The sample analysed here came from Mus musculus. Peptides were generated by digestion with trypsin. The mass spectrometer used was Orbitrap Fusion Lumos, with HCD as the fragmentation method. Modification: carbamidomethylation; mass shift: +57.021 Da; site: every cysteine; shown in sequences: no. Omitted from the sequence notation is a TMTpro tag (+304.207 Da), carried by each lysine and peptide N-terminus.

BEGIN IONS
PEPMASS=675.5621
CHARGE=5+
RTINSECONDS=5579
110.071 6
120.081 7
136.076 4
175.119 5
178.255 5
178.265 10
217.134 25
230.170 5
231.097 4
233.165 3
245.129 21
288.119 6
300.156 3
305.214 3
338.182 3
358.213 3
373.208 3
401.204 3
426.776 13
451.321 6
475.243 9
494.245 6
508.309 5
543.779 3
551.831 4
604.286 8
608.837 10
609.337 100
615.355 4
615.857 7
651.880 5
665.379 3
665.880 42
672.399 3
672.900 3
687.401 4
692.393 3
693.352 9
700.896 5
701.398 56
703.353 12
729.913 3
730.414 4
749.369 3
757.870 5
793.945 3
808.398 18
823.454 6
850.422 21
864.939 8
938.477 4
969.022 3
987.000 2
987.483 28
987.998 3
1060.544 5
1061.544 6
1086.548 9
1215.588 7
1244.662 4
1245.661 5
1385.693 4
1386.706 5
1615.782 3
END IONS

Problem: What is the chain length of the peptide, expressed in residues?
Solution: The peptide has 23 residues.

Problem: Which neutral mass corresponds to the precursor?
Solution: The calculation (m/z − 1.00728) × 5 returns 3372.774 Da.

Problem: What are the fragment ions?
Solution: {"175.119": "y1 +R", "338.182": "y2 +Y", "475.243": "y3 +H", "604.286": "y4 +E", "703.353": "y5 +V", "850.422": "y6 +F", "987.483": "y7 +H", "494.245": "y7 2+", "1086.548": "y8 +V", "543.779": "y8 2+", "1215.588": "y9 +E", "1385.693": "y11 +GL", "693.352": "y11 2+", "757.870": "y12 2+ +E", "1615.782": "y13 +T", "808.398": "y13 2+", "864.939": "y14 2+ +I", "938.477": "y15 2+ +F", "987.000": "y16 2+ +P", "426.776": "b2 2+ +KD", "508.309": "b3 2+ +Y", "609.337": "b5 2+ +SD", "665.880": "b6 2+ +L", "701.398": "b7 2+ +A", "823.454": "b9 2+ +PF", "692.393": "b7-H2O 2+", "217.134": "PF-CO internal", "231.097": "TE internal", "245.129": "PF internal", "288.119": "TEG internal", "300.156": "DLA internal", "358.213": "PFI internal", "401.204": "ITEG internal", "110.071": "Imm-H", "120.081": "Imm-F", "136.076": "Imm-Y", "305.214": "intact tag", "1386.706": "y11 isotope"}

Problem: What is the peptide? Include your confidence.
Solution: KDYSDLAPFITEGLEVHFVEHYR
How sure: 99%
Could also be: none

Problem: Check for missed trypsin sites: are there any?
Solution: 1, after K1.